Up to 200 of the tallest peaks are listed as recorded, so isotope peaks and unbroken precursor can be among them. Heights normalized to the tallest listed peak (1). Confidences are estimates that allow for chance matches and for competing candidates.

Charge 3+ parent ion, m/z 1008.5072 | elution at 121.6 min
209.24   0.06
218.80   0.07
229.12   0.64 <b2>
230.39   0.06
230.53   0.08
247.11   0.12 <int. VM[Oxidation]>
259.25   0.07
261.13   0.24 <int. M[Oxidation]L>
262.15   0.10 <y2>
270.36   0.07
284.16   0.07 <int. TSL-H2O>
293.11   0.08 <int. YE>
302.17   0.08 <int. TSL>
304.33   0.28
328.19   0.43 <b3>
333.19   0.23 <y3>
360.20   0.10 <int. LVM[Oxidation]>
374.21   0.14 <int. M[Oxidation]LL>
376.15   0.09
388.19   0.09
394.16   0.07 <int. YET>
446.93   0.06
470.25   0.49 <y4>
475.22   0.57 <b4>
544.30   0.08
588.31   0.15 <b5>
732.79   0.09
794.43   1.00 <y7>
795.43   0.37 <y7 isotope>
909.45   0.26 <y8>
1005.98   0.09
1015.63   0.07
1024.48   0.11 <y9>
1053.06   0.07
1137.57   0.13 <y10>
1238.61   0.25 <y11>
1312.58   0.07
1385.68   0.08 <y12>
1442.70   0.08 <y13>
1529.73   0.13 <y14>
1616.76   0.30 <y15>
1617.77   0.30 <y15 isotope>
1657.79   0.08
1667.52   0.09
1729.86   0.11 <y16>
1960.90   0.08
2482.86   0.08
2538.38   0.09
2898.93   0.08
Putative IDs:
  DLVM[Oxidation]LLYETSLLSSGFTLDDPQVHASR (confident)
Mass error: +1.3 ppm; Share of listed intensity explained: 78%; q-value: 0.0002

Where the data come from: The proteins had been digested by trypsin. MS instrument: Q Exactive.